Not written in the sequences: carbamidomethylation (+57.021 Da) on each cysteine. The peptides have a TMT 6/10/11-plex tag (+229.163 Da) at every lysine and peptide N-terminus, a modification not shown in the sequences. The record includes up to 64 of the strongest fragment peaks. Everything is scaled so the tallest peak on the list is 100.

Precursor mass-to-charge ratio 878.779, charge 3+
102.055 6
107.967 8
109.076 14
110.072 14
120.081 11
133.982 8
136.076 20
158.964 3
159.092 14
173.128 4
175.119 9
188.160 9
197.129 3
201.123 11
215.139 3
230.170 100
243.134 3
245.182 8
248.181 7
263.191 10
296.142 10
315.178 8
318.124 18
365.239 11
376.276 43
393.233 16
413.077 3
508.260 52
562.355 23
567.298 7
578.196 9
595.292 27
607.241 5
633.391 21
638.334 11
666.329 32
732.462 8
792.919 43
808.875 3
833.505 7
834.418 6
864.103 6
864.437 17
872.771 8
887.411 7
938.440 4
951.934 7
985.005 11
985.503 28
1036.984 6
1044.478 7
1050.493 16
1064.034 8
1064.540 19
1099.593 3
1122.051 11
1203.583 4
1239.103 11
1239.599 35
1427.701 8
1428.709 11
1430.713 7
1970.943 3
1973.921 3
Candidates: no reliable match

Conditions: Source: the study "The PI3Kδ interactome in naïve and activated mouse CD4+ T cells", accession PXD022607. organism=Mus musculus. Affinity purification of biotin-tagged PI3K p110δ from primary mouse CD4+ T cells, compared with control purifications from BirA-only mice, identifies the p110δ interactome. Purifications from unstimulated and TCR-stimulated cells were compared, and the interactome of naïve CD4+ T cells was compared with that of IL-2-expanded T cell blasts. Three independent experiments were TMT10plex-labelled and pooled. Experimental condition: material: CD4+ T cell blasts; extract: streptavidin affinity purification; mixed: p110δ-AviTag vs control pull-down, unstimulated vs TCR-stimulated. The proteins were cleaved with trypsin. Peptides were fragmented with HCD and the spectra were recorded on Q Exactive Plus.